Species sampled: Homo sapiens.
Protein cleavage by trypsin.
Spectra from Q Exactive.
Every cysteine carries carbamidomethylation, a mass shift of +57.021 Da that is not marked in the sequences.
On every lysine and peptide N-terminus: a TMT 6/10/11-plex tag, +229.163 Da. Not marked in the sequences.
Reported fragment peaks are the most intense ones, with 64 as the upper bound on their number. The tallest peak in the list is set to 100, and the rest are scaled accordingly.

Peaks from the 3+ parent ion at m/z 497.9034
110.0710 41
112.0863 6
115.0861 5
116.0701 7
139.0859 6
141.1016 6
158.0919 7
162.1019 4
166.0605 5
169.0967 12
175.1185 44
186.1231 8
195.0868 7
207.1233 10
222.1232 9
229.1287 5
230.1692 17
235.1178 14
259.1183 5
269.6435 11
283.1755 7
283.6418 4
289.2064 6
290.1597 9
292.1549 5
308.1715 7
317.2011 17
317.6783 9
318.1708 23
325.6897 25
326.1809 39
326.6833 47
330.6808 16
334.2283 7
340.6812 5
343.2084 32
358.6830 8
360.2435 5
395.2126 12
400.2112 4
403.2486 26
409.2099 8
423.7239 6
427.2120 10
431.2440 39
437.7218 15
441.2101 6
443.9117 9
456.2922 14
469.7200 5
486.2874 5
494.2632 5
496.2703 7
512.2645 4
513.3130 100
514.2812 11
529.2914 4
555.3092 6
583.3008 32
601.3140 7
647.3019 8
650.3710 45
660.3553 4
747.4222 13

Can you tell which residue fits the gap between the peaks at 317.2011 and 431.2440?
Delta = 114.0429; match: asparagine (N) (residue mass 114.0429).

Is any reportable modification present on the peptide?
Yes - oxidation on M3 and phosphorylation on S4.

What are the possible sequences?
SNM(ox)S(ph)PHGLPAR (very strong)

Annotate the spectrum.
y_1 = 175.1185, y_3 = 343.2084, y_4 = 456.2922, y_5 = 513.3130, y_6 = 650.3710, y_6 2+ = 325.6897, y_7 = 747.4222, b_1 = 317.2011, b_2 = 431.2440, y_1-NH3 = 158.0919, y_2-NH3 = 229.1287, y_3-NH3 = 326.1809, b_3-CH4SO = 514.2812, b_4-H3PO4 = 647.3019, b_6-H3PO4 2+ = 441.2101, b_7-H3PO4 2+ = 469.7200, a_1 = 289.2064, a_2 = 403.2486, internal PA-CO = 141.1016, internal PA = 169.0967, internal HG = 195.0868, internal PH-CO = 207.1233, internal PH = 235.1178, internal HGL = 308.1715, immonium H = 110.0710, immonium R-NH3 = 112.0863, whole tag = 230.1692

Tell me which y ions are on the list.
y1, y3, y4, y5, y6 and y7.

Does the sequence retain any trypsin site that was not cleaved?
The peptide contains none.